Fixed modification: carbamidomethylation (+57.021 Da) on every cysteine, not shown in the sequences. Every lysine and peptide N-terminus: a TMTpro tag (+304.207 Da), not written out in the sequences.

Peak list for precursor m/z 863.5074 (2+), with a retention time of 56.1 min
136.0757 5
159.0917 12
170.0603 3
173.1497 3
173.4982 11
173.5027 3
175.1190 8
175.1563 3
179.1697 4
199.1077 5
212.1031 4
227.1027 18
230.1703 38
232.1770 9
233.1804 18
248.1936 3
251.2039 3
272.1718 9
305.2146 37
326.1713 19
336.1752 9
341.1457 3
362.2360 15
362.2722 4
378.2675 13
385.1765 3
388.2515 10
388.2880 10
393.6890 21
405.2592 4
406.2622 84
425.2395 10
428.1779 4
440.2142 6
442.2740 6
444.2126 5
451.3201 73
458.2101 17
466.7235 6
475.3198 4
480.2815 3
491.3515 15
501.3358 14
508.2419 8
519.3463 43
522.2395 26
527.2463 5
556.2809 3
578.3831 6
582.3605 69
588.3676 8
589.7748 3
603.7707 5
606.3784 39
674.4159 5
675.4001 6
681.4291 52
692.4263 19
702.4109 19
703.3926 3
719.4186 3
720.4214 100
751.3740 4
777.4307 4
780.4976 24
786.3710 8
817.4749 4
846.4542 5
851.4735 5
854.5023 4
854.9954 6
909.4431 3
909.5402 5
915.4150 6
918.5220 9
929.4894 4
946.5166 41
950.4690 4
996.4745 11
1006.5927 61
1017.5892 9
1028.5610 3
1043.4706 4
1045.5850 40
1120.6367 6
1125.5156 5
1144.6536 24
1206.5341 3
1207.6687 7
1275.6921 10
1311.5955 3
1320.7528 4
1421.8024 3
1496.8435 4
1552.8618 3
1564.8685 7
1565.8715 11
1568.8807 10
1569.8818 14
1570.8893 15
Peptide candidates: {"TISNPEVVMK": 0.99}
Modified residues: only the fixed ones
Share of listed intensity explained: 68%
Precursor neutral mass: 1725.000 Da
Ion assignments: 199.1077: internal-PE-28 | 212.1031: internal-NP | 227.1027: internal-PE | 305.2146: intact tag | 326.1713: internal-PEV | 341.1457: internal-NPE | 378.2675: a(1) | 406.2622: b(1) | 425.2395: internal-PEVV | 428.1779: internal-SNPE | 440.2142: internal-NPEV | 451.3201: y(1) | 491.3515: a(2) | 501.3358: b(2)-18 | 519.3463: b(2) | 556.2809: internal-PEVVM | 578.3831: a(3) | 582.3605: y(2) | 588.3676: b(3)-18 | 606.3784: b(3) | 681.4291: y(3) | 692.4263: a(4) | 702.4109: b(4)-18 | 703.3926: b(4)-17 | 720.4214: b(4) | 780.4976: y(4) | 817.4749: b(5) | 854.5023: p-18^2+ | 854.9954: p-17^2+ | 909.5402: y(5) | 918.5220: a(6) | 929.4894: b(6)-17 | 946.5166: b(6) | 1006.5927: y(6) | 1017.5892: a(7) | 1028.5610: b(7)-17 | 1045.5850: b(7) | 1120.6367: y(7) | 1144.6536: b(8) | 1207.6687: y(8) | 1275.6921: b(9) | 1320.7528: y(9)

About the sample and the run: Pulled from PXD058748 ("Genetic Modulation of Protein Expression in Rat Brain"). Organism of origin: Rattus norvegicus. Sample details: material: whole brain. Enzymatic digestion was performed using trypsin. Tandem mass spectra were obtained on Orbitrap Fusion by means of HCD fragmentation.